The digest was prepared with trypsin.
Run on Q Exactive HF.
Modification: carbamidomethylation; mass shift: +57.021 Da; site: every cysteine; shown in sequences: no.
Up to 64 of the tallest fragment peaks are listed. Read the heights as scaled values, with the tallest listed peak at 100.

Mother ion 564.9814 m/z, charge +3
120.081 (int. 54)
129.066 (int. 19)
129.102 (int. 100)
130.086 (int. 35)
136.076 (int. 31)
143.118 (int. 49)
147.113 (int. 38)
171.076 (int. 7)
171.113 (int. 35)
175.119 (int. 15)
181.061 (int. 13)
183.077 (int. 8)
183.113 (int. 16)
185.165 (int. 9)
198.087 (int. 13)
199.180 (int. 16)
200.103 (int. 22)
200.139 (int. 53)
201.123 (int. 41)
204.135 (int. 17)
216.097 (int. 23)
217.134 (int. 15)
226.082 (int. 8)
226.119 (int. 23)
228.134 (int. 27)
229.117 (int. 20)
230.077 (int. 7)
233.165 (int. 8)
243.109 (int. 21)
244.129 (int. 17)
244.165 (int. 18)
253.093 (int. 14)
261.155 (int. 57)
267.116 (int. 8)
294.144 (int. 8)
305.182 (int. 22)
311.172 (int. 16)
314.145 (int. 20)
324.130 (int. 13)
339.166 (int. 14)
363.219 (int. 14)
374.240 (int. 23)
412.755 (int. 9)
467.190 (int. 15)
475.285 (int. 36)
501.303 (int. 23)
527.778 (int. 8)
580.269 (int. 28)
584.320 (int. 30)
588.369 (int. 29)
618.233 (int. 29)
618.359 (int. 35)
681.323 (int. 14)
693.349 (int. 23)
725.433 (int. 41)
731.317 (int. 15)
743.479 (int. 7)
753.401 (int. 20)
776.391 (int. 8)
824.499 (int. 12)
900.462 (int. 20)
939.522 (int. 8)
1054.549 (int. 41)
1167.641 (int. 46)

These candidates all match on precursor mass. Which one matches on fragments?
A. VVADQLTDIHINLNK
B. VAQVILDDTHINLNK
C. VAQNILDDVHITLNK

The answer is C.

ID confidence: secure
Peak identities:
129.102 y1-H2O+
130.086 y1-NH3+
143.118 a2+
147.113 y1+
171.113 b2+
244.129 y2-NH3+
261.155 y2+
314.145 int(AQN)
363.219 y6++
374.240 y3+
412.755 y7++
467.190 int(DDVH)
475.285 y4+
527.778 y9++
584.320 y10++
588.369 y5+
725.433 y6+
753.401 y13-NH3++
824.499 y7+
939.522 y8+
1054.549 y9+
1167.641 y10+